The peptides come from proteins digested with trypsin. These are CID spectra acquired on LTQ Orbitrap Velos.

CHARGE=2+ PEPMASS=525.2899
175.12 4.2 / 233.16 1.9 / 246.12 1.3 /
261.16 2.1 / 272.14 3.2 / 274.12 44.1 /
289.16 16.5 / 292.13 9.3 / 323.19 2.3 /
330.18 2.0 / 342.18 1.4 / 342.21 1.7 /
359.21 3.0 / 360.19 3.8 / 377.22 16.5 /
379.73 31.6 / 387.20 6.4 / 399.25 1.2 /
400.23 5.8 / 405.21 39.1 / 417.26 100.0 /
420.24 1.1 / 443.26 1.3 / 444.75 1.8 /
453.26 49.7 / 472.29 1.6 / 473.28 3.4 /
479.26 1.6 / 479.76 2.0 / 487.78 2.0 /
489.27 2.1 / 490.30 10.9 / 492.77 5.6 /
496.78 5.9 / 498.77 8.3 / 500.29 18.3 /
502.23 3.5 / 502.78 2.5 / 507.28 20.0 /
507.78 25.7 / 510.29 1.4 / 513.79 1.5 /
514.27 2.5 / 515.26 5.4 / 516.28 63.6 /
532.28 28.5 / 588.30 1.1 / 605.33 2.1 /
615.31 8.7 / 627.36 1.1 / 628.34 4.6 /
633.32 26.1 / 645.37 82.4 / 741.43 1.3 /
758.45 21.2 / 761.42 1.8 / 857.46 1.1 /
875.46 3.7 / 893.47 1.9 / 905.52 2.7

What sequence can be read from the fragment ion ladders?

The precursor sits at m/z 525.2899 with charge 2+, so the neutral mass is 1048.565 Da.

From a start of water plus a proton (19.018), the y ions read from the C-terminal end:
y1 175.12: +156.10 = R
y2 289.16: +114.04 = N
y3 417.26: +128.10 = K
y4 532.28: +115.02 = D
y5 645.37: +113.09 = L/I
y6 758.45: +113.08 = L/I
y7 905.52: +147.07 = F
Whole peptide (MH+) minus the last y ion: 144.05 = a gap that may be G + S (this step gives no order)

The b series goes from the N-terminus, and its starting value is a proton (1.007):
b? 292.13: +291.12 = a gap that may be Q + Y (this step gives no order)
b? 405.21: +113.08 = L/I
b? 633.32: +228.11 = a gap that may be D + L/I, or E + V, or M + P (this step gives no order)
b? 761.42: +128.10 = K
b? 875.46: +114.04 = N
From the last b ion to the whole peptide (MH+ - H2O): 156.10 = R

Partial sequence: [144.05 Da]FLLDKNR. L stands for leucine or isoleucine, which have the same mass.

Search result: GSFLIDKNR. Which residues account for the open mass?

The gap of 144.05 is GS, calculated 144.053.
Calculated mass 1048.567 Da; observed 1048.565 Da.

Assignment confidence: confident, 99%
Assigned peaks: y3 = 417.26 | y5 = 645.37 | precursor-H2O(2+) = 516.28 | y7(2+) = 453.26 | b3-H2O = 274.12 | b4 = 405.21 | y6(2+) = 379.73 | y4 = 532.28 | b6 = 633.32 | y6 = 758.45 | b5-H2O = 500.29 | y2 = 289.16 | a4 = 377.22 | b3 = 292.13 | b6-H2O = 615.31 | b4-H2O = 387.20 | y8(2+) = 496.78 | y3-NH3 = 400.23 | y4-NH3 = 515.26 | y5-NH3 = 628.34 | y1 = 175.12 | b8 = 875.46 | y2-NH3 = 272.14 | y7 = 905.52 | y4-H2O = 514.27 | y5(2+) = 323.19 | int. FLID = 489.27 | int. FL = 261.16 | a6 = 605.33 | y8-H2O(2+) = 487.78 | int. FL-CO = 233.16 | y7-NH3(2+) = 444.75 | b7 = 761.42 | y6-NH3 = 741.43 | b8-H2O = 857.46 | y5-H2O = 627.36